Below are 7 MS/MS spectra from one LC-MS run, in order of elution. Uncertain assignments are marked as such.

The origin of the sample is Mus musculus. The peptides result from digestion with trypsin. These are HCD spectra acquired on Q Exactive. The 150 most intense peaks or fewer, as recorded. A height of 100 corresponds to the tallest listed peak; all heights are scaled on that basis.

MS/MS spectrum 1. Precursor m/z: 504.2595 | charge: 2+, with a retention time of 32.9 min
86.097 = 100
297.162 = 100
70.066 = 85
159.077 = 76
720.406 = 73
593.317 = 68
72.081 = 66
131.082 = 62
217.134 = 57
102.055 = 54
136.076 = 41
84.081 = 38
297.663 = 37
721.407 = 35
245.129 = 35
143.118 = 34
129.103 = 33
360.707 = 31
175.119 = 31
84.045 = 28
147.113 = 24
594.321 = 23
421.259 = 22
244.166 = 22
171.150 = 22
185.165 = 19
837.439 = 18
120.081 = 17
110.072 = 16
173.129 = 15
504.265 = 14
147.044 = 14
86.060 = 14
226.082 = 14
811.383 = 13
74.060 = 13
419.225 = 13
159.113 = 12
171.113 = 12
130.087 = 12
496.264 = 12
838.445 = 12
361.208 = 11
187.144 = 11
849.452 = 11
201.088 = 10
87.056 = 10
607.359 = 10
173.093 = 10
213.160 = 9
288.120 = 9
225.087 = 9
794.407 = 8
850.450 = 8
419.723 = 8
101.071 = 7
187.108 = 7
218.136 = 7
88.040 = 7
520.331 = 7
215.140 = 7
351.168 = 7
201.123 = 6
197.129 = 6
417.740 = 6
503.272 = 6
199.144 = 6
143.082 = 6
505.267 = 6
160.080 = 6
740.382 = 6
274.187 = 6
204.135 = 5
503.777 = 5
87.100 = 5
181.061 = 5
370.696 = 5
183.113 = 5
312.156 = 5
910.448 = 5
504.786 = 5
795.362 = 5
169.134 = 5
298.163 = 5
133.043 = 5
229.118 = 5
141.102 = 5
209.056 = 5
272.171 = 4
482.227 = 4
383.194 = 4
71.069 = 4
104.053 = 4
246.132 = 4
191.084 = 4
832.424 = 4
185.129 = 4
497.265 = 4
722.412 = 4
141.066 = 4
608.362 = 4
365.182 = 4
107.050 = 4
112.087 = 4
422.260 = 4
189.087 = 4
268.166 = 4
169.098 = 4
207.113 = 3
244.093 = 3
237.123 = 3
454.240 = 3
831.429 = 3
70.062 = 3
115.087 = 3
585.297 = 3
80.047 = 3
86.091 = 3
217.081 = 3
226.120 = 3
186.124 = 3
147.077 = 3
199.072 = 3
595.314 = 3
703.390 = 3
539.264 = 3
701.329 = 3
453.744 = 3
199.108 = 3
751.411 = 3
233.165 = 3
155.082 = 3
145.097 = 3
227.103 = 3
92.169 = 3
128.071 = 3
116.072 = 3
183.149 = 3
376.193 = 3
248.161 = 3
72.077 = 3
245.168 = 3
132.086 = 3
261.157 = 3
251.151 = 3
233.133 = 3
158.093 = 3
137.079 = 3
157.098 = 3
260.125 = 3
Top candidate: SAEP[Oxidation]SVFVR
Match probability: 90%
Precursor error: -3.9 ppm
Bonds covered: 7 of 8
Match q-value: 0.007
Neutral mass: 1006.504 Da
Peaks accounted for: 70.07 -> P immonium | 159.08 -> b2 | 720.41 -> y6 | 72.08 -> V immonium | 131.08 -> a2 | 102.06 -> E immonium | 721.41 -> y6 M+1 | 360.71 -> y6(2+) | 175.12 -> y1 | 84.05 -> E-H2O immonium | 421.26 -> y3 | 120.08 -> F immonium | 504.27 -> parent(2+) | 361.21 -> y6(2+) M+1 | 849.45 -> y7 | 607.36 -> y5 | 288.12 -> b3 | 850.45 -> y7 M+1 | 520.33 -> y4 | 160.08 -> b2 M+1 | 274.19 -> y2 | 71.07 -> P immonium M+1 | 832.42 -> y7-NH3 | 722.41 -> y6 M+2 | 141.07 -> b2-H2O | 608.36 -> y5 M+1 | 112.09 -> R-NH3 immonium | 422.26 -> y3 M+1 | 132.09 -> a2 M+1 | 158.09 -> y1-NH3 | 260.13 -> a3

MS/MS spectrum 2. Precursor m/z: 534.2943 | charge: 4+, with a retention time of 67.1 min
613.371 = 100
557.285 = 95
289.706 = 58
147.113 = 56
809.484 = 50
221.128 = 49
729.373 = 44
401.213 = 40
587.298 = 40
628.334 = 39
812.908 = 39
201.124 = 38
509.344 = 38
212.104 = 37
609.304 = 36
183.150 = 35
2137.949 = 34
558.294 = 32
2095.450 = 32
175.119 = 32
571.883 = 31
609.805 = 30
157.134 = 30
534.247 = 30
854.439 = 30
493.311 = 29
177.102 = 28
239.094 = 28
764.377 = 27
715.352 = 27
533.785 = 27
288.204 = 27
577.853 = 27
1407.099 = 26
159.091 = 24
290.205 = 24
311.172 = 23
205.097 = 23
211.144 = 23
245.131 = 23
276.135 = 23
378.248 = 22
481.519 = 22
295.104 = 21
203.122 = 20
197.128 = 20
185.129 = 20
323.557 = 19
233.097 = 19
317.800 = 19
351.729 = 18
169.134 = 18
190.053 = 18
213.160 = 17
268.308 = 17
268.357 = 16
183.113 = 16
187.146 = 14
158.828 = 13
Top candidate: LGKPLPPNVGFFHTAPPMGR selected as M+1
Match probability: 90%
Bonds covered: 7 of 19
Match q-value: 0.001
Neutral mass: 2133.148 Da (M+1 peak)
Peaks accounted for: 557.29 -> y5 | 729.37 -> y7 | 628.33 -> y6 | 812.91 -> y15(2+) | 509.34 -> b5 | 609.30 -> y11(2+) | 558.29 -> y5 M+1 | 175.12 -> y1 | 609.81 -> y11(2+) M+1 | 764.38 -> y14(2+) | 311.17 -> int PNV | 378.25 -> b4-H2O

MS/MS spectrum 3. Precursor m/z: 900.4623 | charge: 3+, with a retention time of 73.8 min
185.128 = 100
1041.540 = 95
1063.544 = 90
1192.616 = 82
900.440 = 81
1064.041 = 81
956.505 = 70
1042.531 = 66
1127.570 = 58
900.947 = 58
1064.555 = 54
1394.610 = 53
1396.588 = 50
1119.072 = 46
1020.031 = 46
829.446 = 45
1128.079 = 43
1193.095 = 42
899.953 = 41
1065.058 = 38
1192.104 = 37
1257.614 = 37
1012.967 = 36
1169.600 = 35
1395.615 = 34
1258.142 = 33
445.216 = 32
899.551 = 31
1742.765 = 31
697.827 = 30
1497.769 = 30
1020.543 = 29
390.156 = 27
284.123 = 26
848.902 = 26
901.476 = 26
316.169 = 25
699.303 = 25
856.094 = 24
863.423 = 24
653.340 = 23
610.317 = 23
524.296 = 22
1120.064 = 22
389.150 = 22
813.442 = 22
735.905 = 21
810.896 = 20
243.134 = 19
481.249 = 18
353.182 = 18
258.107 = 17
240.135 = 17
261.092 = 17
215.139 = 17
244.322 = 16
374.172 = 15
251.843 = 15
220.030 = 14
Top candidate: AIMEQSGAWVQLSQKPDGINLQER selected as M+1
Match probability: 90%
Bonds covered: 8 of 23
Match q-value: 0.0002
Neutral mass: 2698.365 Da (M+1 peak)
Peaks accounted for: 185.13 -> b2 | 1041.54 -> y9 | 1063.54 -> y19(2+) | 1192.62 -> y21(2+) M+1 | 1064.04 -> y19(2+) M+1 | 1127.57 -> y20(2+) | 1119.07 -> y20-NH3(2+) | 1020.03 -> y18(2+) | 829.45 -> y7 | 1128.08 -> y20(2+) M+1 | 1192.10 -> y21(2+) | 1257.61 -> y22(2+) | 445.22 -> b4 | 316.17 -> b3 | 699.30 -> b7-H2O | 610.32 -> int PDGINL | 389.15 -> int MEQ | 813.44 -> y14(2+) | 258.11 -> int EQ | 261.09 -> int ME | 374.17 -> int IME

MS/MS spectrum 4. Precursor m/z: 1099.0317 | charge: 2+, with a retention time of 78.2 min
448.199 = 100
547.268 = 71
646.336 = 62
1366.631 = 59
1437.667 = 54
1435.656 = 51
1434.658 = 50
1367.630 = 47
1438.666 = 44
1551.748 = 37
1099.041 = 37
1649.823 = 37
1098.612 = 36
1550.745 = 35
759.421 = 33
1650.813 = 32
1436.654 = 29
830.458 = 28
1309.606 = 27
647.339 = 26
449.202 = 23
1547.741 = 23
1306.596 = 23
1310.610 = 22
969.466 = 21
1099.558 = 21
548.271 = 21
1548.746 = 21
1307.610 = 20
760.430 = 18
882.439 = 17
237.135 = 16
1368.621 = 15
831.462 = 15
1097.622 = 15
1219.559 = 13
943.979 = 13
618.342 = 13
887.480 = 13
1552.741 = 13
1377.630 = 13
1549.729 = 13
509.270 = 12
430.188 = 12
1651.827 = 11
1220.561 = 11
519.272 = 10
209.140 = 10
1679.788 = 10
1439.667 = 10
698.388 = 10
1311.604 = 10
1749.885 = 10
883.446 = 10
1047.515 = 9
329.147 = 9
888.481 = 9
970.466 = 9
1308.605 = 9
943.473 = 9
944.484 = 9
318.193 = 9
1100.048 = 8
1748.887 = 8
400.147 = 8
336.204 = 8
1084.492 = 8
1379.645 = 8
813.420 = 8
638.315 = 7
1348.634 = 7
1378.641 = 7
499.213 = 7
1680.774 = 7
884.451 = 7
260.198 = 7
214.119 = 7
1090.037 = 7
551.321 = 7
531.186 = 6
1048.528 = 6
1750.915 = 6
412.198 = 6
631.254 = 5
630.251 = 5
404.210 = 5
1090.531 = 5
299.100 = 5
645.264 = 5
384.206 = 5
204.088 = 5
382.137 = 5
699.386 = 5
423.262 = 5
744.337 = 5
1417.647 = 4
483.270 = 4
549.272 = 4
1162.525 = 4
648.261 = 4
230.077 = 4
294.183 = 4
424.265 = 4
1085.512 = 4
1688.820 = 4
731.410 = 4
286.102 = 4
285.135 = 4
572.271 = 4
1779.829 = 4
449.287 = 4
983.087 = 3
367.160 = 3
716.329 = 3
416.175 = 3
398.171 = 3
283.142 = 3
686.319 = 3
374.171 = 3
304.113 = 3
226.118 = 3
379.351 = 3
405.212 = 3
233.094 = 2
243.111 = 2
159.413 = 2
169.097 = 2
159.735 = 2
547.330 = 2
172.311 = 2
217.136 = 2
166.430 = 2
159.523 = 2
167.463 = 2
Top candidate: YFHVVIAGPQDSPFEGGTFK selected as M+1
Match probability: 90%
Bonds covered: 13 of 19
Neutral mass: 2196.049 Da (M+1 peak)
Peaks accounted for: 448.20 -> b3 | 547.27 -> b4 | 646.34 -> b5 | 1366.63 -> y13 | 1437.67 -> y14 | 1367.63 -> y13 M+1 | 1438.67 -> y14 M+1 | 1551.75 -> y15 M+1 | 1649.82 -> y16 | 1550.75 -> y15 | 759.42 -> b6 | 1650.81 -> y16 M+1 | 830.46 -> b7 | 1309.61 -> y12 | 647.34 -> b5 M+1 | 449.20 -> b3 M+1 | 1310.61 -> y12 M+1 | 969.47 -> y9 | 548.27 -> b4 M+1 | 760.43 -> b6 M+1 | 882.44 -> y8 | 237.14 -> int HV | 1368.62 -> y13 M+2 | 831.46 -> b7 M+1 | 943.98 -> y18(2+) M+1 | 618.34 -> a5 | 887.48 -> b8 | 1552.74 -> y15 M+2 | 509.27 -> y5 | 430.19 -> b3-H2O | 1651.83 -> y16 M+2 | 519.27 -> a4 | 209.14 -> int HV-CO | 1439.67 -> y14 M+2 | 1311.60 -> y12 M+2 | 1749.89 -> y17 M+1 | 883.45 -> y8 M+1 | 888.48 -> b8 M+1 | 970.47 -> y9 M+1 | 943.47 -> y18(2+) | 944.48 -> y18(2+) M+2 | 1748.89 -> y17 | 336.20 -> int HVV | 1084.49 -> y10 | 638.32 -> y6 | 884.45 -> y8 M+2 | 1090.04 -> parent-NH3(2+) | 1090.53 -> parent-NH3(2+) M+1 | 384.21 -> int FHV | 483.27 -> int FHVV | 549.27 -> b4 M+2 | 294.18 -> y2 | 285.14 -> int FH | 449.29 -> int HVVI | 398.17 -> int GPQD | 283.14 -> a2 | 374.17 -> int PFE | 226.12 -> int PQ

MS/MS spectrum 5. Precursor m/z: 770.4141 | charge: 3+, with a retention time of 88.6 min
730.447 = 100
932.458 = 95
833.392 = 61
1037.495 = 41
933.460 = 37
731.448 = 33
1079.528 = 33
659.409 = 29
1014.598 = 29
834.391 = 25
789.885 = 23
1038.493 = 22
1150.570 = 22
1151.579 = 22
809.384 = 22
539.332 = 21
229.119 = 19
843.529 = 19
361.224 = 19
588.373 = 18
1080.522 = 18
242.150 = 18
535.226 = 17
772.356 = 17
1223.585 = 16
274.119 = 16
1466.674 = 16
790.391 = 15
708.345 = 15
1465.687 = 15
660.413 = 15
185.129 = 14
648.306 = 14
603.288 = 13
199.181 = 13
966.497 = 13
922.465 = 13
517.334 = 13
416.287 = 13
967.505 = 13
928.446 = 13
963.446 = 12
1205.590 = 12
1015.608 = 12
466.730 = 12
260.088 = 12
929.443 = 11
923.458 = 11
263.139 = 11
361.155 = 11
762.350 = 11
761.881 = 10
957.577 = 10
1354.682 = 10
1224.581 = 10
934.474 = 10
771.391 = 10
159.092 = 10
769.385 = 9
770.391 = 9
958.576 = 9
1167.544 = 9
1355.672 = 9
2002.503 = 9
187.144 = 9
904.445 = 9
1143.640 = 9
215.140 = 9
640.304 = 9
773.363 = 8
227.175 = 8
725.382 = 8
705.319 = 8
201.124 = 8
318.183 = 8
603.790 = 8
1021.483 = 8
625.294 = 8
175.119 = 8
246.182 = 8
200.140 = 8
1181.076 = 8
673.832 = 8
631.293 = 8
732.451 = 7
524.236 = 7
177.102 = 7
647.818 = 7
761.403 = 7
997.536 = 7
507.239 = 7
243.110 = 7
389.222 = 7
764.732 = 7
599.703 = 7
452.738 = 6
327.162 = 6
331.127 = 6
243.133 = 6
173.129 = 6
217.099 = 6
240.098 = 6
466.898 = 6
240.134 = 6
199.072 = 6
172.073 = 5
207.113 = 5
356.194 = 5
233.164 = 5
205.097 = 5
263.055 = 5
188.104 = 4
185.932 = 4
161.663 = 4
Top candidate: no reliable match
Neutral mass: 2308.220 Da

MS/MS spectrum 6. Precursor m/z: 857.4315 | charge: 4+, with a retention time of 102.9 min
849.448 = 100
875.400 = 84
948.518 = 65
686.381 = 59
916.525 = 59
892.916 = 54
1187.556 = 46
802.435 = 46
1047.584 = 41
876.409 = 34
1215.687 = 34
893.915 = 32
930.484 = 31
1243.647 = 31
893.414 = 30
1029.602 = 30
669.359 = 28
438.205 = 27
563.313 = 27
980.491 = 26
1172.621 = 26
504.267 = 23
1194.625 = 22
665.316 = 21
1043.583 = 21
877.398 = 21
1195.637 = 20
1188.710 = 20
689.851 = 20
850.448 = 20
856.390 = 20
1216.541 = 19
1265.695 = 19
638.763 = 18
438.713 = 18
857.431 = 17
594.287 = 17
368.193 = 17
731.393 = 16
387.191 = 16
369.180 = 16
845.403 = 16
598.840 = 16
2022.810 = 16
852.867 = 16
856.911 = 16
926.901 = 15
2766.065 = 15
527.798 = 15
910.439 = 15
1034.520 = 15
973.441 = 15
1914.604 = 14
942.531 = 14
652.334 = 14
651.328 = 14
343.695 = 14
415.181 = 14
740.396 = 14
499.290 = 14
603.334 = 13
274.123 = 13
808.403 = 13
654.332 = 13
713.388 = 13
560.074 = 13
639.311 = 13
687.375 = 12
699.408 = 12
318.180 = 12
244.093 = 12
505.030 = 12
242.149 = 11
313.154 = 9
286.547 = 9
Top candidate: SVAGALAQTLAAAAASVSTPGPSSATPSQPPATC[Carbamidomethyl]SSR selected as M+1
Match probability: 60%
Neutral mass: 3425.697 Da (M+1 peak)
Peaks accounted for: 875.40 -> y8 | 892.92 -> y18(2+) | 1187.56 -> y11 | 876.41 -> y8 M+1 | 893.92 -> y18(2+) M+2 | 893.41 -> y18(2+) M+1 | 438.21 -> y8(2+) | 594.29 -> y11(2+) | 368.19 -> b5-H2O | 499.29 -> b6

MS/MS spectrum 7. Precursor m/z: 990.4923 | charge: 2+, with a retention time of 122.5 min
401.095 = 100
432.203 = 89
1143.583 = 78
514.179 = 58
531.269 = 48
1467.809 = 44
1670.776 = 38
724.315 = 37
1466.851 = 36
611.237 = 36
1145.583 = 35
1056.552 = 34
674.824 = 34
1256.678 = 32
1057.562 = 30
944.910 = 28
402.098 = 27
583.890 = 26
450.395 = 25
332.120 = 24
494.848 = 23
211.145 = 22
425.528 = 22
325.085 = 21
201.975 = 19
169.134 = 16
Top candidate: C[Pyro-carbamidomethyl]PC[Carbamidomethyl]LPLLSPSLLDVPC[Carbamidomethyl]R
Match probability: 75%
Neutral mass: 1978.970 Da
Peaks accounted for: 401.10 -> b3 | 432.20 -> y3 | 1143.58 -> y10 | 514.18 -> b4 | 531.27 -> y4 | 724.32 -> b6 | 611.24 -> b5 | 1056.55 -> y9 | 1256.68 -> y11 | 1057.56 -> y9 M+1 | 402.10 -> b3 M+1 | 211.15 -> int LP